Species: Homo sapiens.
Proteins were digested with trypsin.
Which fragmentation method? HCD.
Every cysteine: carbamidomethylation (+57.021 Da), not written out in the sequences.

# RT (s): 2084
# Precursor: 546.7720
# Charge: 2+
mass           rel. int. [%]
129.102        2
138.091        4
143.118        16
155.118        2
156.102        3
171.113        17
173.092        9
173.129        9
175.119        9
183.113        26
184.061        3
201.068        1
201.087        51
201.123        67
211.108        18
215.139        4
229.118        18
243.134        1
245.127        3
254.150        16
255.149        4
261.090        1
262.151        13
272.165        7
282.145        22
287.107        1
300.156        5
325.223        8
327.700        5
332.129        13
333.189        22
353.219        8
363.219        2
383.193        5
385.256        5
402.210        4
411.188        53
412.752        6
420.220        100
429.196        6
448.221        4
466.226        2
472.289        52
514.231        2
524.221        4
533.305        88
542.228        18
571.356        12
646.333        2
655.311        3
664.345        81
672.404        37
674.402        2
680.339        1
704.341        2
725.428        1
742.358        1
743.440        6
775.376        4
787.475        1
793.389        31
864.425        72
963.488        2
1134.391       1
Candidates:
1) Q(+0.98)VAEMLSASR [almost certain]
PTMs: deamidation on Q1
Molecular formula: C44H77N13O17S
Intensity explained: 75%
Cleavages seen: 9 of 9
Taxon: Homo sapiens
Stretches of unproven order: none
Annotation: VA-CO internal at 143.118, VA internal at 171.113, AE-CO internal at 173.092, y1 at 175.119, AE internal at 201.087, a2 at 201.123, b2-H2O at 211.108, b2 at 229.118, y2-NH3 at 245.127, EM internal at 261.090, y2 at 262.151, b3-H2O at 282.145, b3 at 300.156, AEM internal at 332.129, y3 at 333.189, y4-H2O at 402.210, b4-H2O at 411.188, y4 at 420.220, b4 at 429.196, y5 at 533.305, b5-H2O at 542.228, y6-H2O at 646.333, b6-H2O at 655.311, y6 at 664.345, y7-H2O at 775.376, y7 at 793.389, y8 at 864.425, y9 at 963.488